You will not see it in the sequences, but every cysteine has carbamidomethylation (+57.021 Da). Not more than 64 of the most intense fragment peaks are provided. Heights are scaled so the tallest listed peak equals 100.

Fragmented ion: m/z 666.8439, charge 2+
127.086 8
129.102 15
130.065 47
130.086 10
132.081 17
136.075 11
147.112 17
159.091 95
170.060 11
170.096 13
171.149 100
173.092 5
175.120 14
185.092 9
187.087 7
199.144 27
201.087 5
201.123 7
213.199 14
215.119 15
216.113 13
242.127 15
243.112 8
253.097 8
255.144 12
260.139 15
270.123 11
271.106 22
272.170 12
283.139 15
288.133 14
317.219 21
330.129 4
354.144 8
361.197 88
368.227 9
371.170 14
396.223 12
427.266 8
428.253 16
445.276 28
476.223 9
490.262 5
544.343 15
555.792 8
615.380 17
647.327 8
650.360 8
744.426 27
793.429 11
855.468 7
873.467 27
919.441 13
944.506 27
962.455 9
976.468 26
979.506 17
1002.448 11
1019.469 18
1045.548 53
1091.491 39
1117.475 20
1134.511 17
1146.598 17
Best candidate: WTTAEEAVQGIK - confident
Modifications: none; Formula: C59H93N15O20; Intensity explained: 38%; Cleavages seen: 10 of 11; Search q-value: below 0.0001; Protein: Acetyl-CoA hydrolase (DPMN_118906, A0A9D4JRH9); Residues the ladder does not order: G10-I11
Ion assignments: [(129.102, "y1-H2O"), (130.086, "y1-NH3"), (147.112, "y1"), (159.091, "immonium W"), (260.139, "a2"), (270.123, "b2-H2O"), (288.133, "b2"), (317.219, "y3"), (330.129, "internal-AEE"), (371.170, "b3-H2O"), (427.266, "y4-H2O"), (428.253, "y4-NH3"), (445.276, "y4"), (544.343, "y5"), (615.380, "y6"), (744.426, "y7"), (873.467, "y8"), (944.506, "y9"), (1045.548, "y10"), (1146.598, "y11")]

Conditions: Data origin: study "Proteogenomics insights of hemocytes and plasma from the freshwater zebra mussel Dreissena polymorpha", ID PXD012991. Biological source: Dreissena polymorpha. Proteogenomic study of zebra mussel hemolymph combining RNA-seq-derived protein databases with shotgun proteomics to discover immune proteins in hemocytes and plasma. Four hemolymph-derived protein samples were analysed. Proteins were cut into peptides with trypsin. The mass spectrometer was Q Exactive.